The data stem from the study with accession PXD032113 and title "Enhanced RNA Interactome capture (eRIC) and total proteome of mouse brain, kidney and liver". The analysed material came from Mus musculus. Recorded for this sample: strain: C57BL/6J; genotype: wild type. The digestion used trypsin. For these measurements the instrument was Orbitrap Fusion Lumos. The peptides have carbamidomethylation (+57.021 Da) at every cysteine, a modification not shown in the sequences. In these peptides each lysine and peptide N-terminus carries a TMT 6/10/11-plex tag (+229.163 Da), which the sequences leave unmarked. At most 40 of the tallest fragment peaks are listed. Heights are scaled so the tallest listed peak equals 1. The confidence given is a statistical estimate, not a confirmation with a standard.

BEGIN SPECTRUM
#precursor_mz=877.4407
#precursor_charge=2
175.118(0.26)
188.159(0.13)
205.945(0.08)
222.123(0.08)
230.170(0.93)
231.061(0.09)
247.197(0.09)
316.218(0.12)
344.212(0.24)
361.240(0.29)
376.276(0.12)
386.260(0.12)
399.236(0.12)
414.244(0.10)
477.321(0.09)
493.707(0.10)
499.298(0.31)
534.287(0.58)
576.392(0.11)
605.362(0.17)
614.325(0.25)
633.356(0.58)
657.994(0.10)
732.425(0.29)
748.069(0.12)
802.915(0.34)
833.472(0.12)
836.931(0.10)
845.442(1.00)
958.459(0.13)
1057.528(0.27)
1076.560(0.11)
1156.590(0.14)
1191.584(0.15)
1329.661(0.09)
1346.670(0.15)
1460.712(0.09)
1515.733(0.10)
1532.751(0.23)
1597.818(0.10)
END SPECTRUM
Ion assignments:
ion	m/z
y1+	175.12
intact tag	230.17
a1+	316.22
b1+	344.21
y3-NH3+	399.24
y4-CH4SO+	499.30
b2+	534.29
a3+	605.36
y5-CH4SO+	614.33
b3+	633.36
b4+	732.43
b5+	833.47
p-CH4SO++	845.44
y9-CH4SO+	958.46
y10-CH4SO+	1057.53
b8+	1076.56
y11-CH4SO+	1156.59
b9+	1191.58
y12-CH4SO+	1346.67
Peptide candidates:
1. NW[Trp->Kynurenin]VVTGADDM[Oxidation]QIR: 0.90
Backbone bonds with an ion: 8 of 12
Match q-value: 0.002
From protein: Coatomer subunit beta' (Copb2, O55029)
Protein positions: 70-82
Species: Mus musculus
Observed mass: 1752.867 Da
Stretches of unproven order: G6-D8, M10-I12